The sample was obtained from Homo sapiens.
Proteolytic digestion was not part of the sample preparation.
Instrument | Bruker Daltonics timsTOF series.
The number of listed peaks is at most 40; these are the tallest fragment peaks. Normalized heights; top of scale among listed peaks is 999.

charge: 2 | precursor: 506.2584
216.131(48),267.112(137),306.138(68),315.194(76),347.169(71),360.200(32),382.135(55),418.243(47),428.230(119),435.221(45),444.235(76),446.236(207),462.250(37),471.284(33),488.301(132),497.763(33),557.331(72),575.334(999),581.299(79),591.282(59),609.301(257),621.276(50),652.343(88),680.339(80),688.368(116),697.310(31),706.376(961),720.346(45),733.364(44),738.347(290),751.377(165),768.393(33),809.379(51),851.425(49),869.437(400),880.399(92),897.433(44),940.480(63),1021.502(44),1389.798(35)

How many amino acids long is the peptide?
Length: 9 residues.

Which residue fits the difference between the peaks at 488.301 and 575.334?
Observed 87.033, residue mass 87.032, matched to serine (S).

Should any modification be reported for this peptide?
Modifications to report: none.

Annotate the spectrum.
360.200 y3+, 488.301 y4+, 575.334 y5+, 706.376 y6+, 869.437 y7+, 435.221 y7++, 940.480 y8+, 306.138 b3+, 751.377 b7+, 880.399 b8+, 471.284 y4-NH3+, 557.331 y5-H2O+, 688.368 y6-H2O+, 851.425 y7-H2O+, 733.364 b7-H2O+, 216.131 int. SK, 315.194 int. SKV, 347.169 int. MSK, 382.135 int. YMS, 444.235 int. SKVE, 446.236 int. MSKV

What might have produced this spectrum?
1) AAYMSKVEL [0.90]
2) FTGRIMCAL [0.05]

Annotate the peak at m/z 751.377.
That's b7+ at m/z 751.377, in other words the first 7 residues (AAYMSKV), charge 1+.

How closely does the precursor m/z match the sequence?
The mass error is -8.3 ppm, as the calculated m/z is 506.2626.